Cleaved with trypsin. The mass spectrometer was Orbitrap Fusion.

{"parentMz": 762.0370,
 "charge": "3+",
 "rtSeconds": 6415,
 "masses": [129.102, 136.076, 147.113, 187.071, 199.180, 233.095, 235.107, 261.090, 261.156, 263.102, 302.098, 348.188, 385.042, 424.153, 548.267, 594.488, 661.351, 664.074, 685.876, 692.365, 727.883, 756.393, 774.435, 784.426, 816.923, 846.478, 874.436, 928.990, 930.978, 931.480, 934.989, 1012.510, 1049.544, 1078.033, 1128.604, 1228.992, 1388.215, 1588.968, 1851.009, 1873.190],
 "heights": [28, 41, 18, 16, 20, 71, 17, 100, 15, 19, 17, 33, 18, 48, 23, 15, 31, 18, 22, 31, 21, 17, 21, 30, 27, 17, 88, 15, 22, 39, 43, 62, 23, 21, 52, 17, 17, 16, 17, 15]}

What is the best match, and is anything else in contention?
MEYIDFDNKPAWLLEASGGK
Posterior probability: 0.99
Next best: none

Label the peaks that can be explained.
  147.113 y1
  261.156 y3
  348.188 y4
  548.267 y6
  661.351 y7
  774.435 y8
  1128.604 y11
  685.876 y13 2+
  816.923 y15 2+
  874.436 y16 2+
  930.978 y17 2+
  1012.510 y18 2+
  261.090 b2
  424.153 b3
  129.102 y1-H2O
  233.095 a2
  235.107 internal-DF-CO
  263.102 internal-DF
  136.076 imm Y
  931.480 y17 2+ 13C

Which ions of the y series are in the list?
y1, y3, y4, y6, y7, y8, y11, y13, y15, y16, y17 and y18.

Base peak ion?
The identity of the m/z 261.090 peak is b2: the first 2 residues (ME), charge 1+.